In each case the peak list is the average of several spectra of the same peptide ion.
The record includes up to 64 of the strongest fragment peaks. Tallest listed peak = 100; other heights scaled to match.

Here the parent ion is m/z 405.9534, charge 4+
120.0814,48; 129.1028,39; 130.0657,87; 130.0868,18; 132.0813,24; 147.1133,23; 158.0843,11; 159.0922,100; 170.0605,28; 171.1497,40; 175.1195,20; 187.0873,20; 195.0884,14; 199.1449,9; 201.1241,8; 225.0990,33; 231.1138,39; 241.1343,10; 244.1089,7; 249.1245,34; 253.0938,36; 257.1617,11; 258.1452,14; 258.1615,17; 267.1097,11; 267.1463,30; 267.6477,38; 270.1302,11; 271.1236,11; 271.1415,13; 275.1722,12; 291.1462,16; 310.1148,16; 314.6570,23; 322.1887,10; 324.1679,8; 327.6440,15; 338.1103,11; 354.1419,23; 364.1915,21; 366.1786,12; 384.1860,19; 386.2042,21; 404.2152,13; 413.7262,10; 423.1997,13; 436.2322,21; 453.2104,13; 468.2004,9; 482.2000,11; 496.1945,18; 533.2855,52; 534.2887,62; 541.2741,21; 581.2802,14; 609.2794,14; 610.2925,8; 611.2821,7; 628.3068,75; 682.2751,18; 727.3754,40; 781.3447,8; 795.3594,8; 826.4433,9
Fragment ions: 129.1028 is y1-H2O, 130.0868 is y1-NH3, 147.1133 is y1, 159.0922 is immonium W, 201.1241 is a2, 257.1617 is y2-H2O, 258.1452 is y2-NH3, 271.1415 is y4++, 275.1722 is y2, 310.1148 is internal-DHG, 314.6570 is y5++, 324.1679 is internal-VSH, 354.1419 is internal-SHE, 364.1915 is y6++, 366.1786 is b3, 386.2042 is y3-H2O, 404.2152 is y3, 413.7262 is y7++, 423.1997 is b4, 453.2104 is internal-VSHE, 482.2000 is internal-SHEQ, 496.1945 is internal-DHGW, 541.2741 is y4, 581.2802 is a5, 609.2794 is b5, 610.2925 is y5-H2O, 611.2821 is y5-NH3, 628.3068 is y5, 727.3754 is y6, 795.3594 is b6, 826.4433 is y7
Match: LDHGWWVVSHEQK
Confidence: high
PTMs: none
Formula: C75H105N21O20
Calculated monoisotopic mass: 1619.7845 Da
From protein: NAD-capped RNA hydrolase NudC (nudC, P32664)
Residues: 8-20

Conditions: Derived from Escherichia coli. The method of fragmentation was HCD.